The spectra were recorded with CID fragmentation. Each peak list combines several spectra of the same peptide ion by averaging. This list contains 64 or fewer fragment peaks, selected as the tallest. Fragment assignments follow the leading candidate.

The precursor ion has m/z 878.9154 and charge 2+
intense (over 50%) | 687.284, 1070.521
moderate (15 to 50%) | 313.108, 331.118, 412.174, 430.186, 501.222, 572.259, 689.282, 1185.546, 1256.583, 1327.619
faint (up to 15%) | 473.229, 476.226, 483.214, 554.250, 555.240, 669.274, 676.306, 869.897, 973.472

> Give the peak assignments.
- 476.23: y4
- 676.31: y6
- 973.47: y9
- 1070.52: y10
- 1185.55: y11
- 1256.58: y12
- 1327.62: y13
- 331.12: b3
- 430.19: b4
- 501.22: b5
- 572.26: b6
- 687.28: b7
- 313.11: b3-H2O
- 412.17: b4-H2O
- 483.21: b5-H2O
- 554.25: b6-H2O
- 669.27: b7-H2O
- 473.23: a5
- 869.90: precursor-H2O++

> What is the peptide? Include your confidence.
NDTVAADPPSLAEAEEK
Assignment confidence: 99%

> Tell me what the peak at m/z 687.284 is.
The ion b7 gives the peak at m/z 687.284; it corresponds to the first 7 residues (NDTVAAD), charge 1+.

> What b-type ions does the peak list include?
b3, b4, b5, b6 and b7.

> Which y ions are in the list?
y4, y6, y9, y10, y11, y12 and y13.